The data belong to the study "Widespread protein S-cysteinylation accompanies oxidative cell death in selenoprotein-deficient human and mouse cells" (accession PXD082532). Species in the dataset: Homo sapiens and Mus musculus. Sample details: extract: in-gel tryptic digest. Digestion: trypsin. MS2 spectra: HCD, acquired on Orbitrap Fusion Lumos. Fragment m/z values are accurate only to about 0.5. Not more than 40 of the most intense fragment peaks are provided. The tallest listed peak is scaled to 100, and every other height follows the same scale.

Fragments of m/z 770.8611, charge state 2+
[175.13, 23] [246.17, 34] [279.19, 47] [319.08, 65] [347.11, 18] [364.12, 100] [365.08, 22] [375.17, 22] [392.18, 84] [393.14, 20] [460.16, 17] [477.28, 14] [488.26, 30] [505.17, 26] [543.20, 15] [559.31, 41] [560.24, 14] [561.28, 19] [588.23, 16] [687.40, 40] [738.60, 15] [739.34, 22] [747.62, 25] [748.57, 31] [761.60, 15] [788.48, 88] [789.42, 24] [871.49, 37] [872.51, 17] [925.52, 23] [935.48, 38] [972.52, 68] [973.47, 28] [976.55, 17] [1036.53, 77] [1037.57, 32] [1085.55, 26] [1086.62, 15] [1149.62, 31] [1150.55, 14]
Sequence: C[Nethylmaleimide]YLTM[Oxidation]TQALEAR
Reliability: 99%
Modified residues: N-ethylmaleimide on C1 and oxidation on M5
Formula: C65H105N17O22S2
Explained intensity: 59%
Cleavages seen: 10 of 11
Order not shown by the fragments: C1-Y2
Annotated peaks:
[175.13, 23](y1) [246.17, 34](y2) [279.19, 47](unknown) [319.08, 65](unknown) [347.11, 18](unknown) [364.12, 100](a2) [365.08, 22](unknown) [375.17, 22](y3) [392.18, 84](b2) [393.14, 20](b2 13C) [460.16, 17](unknown) [477.28, 14](a3) [488.26, 30](y4) [505.17, 26](b3) [543.20, 15](unknown) [559.31, 41](y5) [560.24, 14](y5 13C) [561.28, 19](unknown) [588.23, 16](b4-H2O) [687.40, 40](y6) [738.60, 15](unknown) [739.34, 22](unknown) [747.62, 25](unknown) [748.57, 31](unknown) [761.60, 15](unknown) [788.48, 88](y7) [789.42, 24](y7 13C) [871.49, 37](unknown) [872.51, 17](unknown) [925.52, 23](unknown) [935.48, 38](y8) [972.52, 68](unknown) [973.47, 28](unknown) [976.55, 17](unknown) [1036.53, 77](y9) [1037.57, 32](y9 13C) [1085.55, 26](unknown) [1086.62, 15](unknown) [1149.62, 31](y10) [1150.55, 14](y10 13C)